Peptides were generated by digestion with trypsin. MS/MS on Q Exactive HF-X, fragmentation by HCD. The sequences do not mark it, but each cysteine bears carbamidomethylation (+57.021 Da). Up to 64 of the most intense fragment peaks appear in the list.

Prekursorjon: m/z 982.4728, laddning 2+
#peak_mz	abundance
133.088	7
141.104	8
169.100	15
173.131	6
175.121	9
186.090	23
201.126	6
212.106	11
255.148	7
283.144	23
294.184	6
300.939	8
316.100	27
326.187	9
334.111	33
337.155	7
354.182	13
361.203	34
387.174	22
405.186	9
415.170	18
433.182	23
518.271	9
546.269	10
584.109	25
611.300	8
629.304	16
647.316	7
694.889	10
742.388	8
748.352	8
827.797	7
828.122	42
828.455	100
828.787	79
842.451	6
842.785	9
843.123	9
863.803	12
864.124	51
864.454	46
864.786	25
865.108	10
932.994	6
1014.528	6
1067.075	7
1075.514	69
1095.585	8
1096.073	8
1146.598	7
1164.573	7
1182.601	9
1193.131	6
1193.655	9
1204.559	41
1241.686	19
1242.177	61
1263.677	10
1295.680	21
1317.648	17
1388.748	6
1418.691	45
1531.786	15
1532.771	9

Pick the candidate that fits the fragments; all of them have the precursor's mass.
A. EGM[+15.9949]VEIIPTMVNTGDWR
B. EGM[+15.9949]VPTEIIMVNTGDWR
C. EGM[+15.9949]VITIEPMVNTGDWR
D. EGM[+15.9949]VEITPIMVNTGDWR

C: EGM[+15.9949]VITIEPMVNTGDWR.

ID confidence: strong, 90%
Marked peaks:
y1	175.121
y2	361.203
y6	748.352
y9	1075.514
y10	1204.559
y11	1317.648
y12	1418.691
y13	1531.786
b3	334.111
b4	433.182
b5	546.269
b6	647.316
b3-H2O	316.100
b4-H2O	415.170
b6-H2O	629.304
b7-H2O	742.388
a4	405.186
a5	518.271